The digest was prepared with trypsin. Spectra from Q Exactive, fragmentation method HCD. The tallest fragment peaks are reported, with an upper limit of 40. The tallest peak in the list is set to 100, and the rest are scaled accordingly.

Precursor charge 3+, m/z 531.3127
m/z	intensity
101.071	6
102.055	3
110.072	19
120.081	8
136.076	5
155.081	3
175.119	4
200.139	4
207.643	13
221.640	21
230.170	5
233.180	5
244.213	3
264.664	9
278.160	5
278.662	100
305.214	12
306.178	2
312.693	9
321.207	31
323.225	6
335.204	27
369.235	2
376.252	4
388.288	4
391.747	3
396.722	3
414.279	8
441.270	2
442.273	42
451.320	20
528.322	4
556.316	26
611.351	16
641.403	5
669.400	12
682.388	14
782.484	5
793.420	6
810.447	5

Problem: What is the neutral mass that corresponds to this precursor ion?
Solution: 1590.916 Da, the result of (m/z minus 1.00728) times 3.

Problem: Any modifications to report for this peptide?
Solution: Yes, it has a TMTpro tag on the N-terminus, carbamidomethylation on C7 and a TMTpro tag on K8.

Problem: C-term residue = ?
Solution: Lysine, written K.

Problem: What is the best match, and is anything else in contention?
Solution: [TMTpro]-HNLLQAC[Carbamidomethyl]K[TMTpro]
Assignment confidence: very strong

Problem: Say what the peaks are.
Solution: immonium Q 101.071, immonium H 110.072, b1^2 221.640, b2^2 278.662, cleaved tag 305.214, y2^2 306.178, b3^2 335.204, b4^2 391.747, a1 414.279, b1 442.273, y1 451.320, a2 528.322, b2 556.316, y2 611.351, a3 641.403, b3 669.400, y3 682.388, b4 782.484, y4-NH3 793.420, y4 810.447

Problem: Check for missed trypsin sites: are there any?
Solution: Zero.

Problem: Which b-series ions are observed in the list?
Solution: b1, b2, b3 and b4.